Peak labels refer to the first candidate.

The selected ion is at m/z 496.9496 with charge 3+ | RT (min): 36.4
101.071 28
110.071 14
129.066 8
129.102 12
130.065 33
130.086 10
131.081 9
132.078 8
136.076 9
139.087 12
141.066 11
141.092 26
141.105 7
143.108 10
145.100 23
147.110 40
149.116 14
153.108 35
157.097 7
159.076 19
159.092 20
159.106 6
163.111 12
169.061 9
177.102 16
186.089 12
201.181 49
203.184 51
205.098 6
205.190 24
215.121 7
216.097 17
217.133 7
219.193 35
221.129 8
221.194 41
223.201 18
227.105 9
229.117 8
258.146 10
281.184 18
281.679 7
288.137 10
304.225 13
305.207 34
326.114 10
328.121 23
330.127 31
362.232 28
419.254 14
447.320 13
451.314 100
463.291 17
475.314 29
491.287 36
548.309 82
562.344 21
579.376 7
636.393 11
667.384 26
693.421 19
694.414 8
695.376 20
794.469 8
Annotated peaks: 101.071: immonium Q; 159.092: immonium W; 216.097: internal TGG; 281.679: y2-NH3^2+; 451.314: y1; 463.291: a1; 491.287: b1; 548.309: b2; 562.344: y2-NH3; 579.376: y2; 636.393: y3; 667.384: a3; 693.421: y4; 695.376: b3; 794.469: y5
Possible identities: {"[+304.2054]-WGFTGGQK[+304.2054]": 0.99}
Molecular formula: C55[13C]14H105N17[15N]2O17 | Theoretical neutral mass: 1487.8346 Da | Intensity explained: 33% | Backbone bonds with an ion: 7 of 7 | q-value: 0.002 | Measured neutral mass: 1487.827 Da | Stretches of unproven order: none

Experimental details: This one is from Capra hircus. Recorded for this sample: strain: Anhui white goat; material: ovary; itraq mix: prepubertal and pubertal ovaries. Digest: trypsin. The experiment used Q Exactive HF as its mass spectrometer.